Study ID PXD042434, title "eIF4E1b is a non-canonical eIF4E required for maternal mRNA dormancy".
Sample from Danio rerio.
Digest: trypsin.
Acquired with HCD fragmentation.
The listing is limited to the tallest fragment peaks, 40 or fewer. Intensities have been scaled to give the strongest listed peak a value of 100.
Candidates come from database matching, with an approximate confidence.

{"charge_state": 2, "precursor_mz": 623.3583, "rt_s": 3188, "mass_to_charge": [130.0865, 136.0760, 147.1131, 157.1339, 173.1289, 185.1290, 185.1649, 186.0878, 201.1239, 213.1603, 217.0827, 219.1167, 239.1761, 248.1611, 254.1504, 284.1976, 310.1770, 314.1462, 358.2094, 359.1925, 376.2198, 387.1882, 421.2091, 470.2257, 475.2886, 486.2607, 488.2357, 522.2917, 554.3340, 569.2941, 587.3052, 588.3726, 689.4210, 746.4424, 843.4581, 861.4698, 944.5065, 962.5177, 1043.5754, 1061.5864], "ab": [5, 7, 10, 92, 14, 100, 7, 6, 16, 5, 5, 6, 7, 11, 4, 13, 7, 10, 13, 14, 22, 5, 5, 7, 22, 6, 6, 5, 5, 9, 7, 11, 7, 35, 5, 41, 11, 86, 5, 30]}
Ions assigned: 130.0865 -> y1-17 | 147.1131 -> y1 | 157.1339 -> a2 | 173.1289 -> int VT-28 | 185.1290 -> b2 | 185.1649 -> int LV-28 | 201.1239 -> int VT | 213.1603 -> int LV | 217.0827 -> int TN[+0.9840] | 248.1611 -> y2 | 284.1976 -> b3 | 358.2094 -> y3-18 | 359.1925 -> y3-17 | 376.2198 -> y3 | 387.1882 -> int N[+0.9840]GTL | 475.2886 -> y4 | 522.2917 -> y10-18^2 | 588.3726 -> y5 | 689.4210 -> y6 | 746.4424 -> y7 | 843.4581 -> y8-18 | 861.4698 -> y8 | 944.5065 -> y9-18 | 962.5177 -> y9 | 1043.5754 -> y10-18 | 1061.5864 -> y10
Best hit: ALVTN[+0.9840]GTLVQTK
Posterior probability: 0.99
Other possibilities: nothing close
PTMs: deamidation on N5
Elemental formula: C54H96N14O19
Explained intensity: 87%
Residues whose order the peaks leave open: A1-L2